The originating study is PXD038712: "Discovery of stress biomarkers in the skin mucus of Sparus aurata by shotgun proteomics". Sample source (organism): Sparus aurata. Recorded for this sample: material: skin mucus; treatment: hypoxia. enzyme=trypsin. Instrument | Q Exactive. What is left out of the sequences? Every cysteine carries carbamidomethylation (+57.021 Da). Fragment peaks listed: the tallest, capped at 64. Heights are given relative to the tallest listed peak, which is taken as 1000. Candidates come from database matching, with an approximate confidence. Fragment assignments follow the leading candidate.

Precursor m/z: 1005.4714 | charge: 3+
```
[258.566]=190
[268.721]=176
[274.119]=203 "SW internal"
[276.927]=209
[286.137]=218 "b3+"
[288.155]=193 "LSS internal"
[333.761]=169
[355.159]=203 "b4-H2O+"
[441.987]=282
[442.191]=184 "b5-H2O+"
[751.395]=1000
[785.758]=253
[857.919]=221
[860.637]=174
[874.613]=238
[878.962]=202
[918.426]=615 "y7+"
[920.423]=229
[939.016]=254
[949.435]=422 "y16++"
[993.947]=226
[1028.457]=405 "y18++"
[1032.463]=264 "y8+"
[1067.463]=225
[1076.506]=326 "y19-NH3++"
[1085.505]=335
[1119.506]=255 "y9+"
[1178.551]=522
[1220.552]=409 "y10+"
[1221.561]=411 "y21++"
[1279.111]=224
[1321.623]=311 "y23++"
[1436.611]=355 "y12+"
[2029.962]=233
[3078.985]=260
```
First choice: GDLSSLSWIASPLNHSETSNPNMQLCR
Probability correct: 90%
Modifications: only the fixed ones | Elemental formula: C126H200N38O44S2 | Theoretical neutral mass: 3013.4022 Da | Error: -3.3 ppm | Matched intensity: 46% | Backbone bonds with an ion: 10 of 26 | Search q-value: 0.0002 | Protein's organism: Sparus aurata | Neutral mass: 3013.392 Da | Order not fixed by the main ion series: G1-L3, S5-L6, S7-I9, A10-S11, P12-H15, S16-E17, P21-R27